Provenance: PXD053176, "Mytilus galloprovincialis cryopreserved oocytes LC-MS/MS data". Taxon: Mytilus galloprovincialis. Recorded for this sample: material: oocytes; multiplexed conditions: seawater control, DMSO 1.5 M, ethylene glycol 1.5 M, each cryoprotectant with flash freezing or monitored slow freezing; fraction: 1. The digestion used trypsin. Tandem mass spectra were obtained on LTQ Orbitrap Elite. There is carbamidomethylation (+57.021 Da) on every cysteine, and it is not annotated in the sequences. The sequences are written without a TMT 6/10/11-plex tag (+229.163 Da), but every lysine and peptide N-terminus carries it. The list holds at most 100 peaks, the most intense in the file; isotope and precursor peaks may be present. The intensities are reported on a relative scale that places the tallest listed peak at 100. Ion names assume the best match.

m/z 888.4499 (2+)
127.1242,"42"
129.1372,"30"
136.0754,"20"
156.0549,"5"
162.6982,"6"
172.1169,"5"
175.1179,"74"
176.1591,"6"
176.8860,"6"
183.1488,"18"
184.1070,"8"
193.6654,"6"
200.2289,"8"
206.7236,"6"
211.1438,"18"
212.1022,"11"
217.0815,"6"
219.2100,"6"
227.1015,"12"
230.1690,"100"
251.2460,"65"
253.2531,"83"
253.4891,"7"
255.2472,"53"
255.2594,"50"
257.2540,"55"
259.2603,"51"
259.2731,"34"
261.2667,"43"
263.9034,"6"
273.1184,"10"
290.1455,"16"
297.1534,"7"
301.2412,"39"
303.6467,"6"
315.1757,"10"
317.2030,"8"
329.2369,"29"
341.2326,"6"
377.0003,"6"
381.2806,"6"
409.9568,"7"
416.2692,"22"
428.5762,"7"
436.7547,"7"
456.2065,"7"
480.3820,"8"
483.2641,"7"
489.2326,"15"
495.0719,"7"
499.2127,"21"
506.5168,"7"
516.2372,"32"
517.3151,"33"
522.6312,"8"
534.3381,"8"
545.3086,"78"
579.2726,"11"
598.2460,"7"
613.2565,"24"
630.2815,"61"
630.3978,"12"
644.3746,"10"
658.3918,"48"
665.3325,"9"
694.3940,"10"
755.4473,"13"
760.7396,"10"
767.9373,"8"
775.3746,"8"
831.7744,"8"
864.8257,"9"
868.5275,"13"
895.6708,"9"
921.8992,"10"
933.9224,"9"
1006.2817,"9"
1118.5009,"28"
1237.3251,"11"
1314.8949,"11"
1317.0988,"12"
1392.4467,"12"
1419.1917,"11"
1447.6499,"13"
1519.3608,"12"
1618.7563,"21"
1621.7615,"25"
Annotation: 175.12: y1 | 290.15: y2 | 516.24: y4 | 630.28: y5 | 1118.50: y9 | 1447.65: y12 | 329.24: b1 | 416.27: b2 | 545.31: b3 | 658.39: b4 | 755.45: b5 | 868.53: b6 | 273.12: y2-NH3 | 499.21: y4-NH3 | 613.26: y5-NH3 | 301.24: a1 | 517.32: a3 | 630.40: a4 | 489.23: int PIYD | 136.08: Imm-Y | 230.17: intact tag | 127.12: reporter | 129.14: reporter
Leading candidate: VSELPIYDNPEDR
How sure: 99%
Modified residues: only the fixed ones
Calculated mass: 1774.8940 Da
Backbone bonds with an ion: 10 of 12
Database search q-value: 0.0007
Residues the ladder does not order: Y7-D8, P10-E11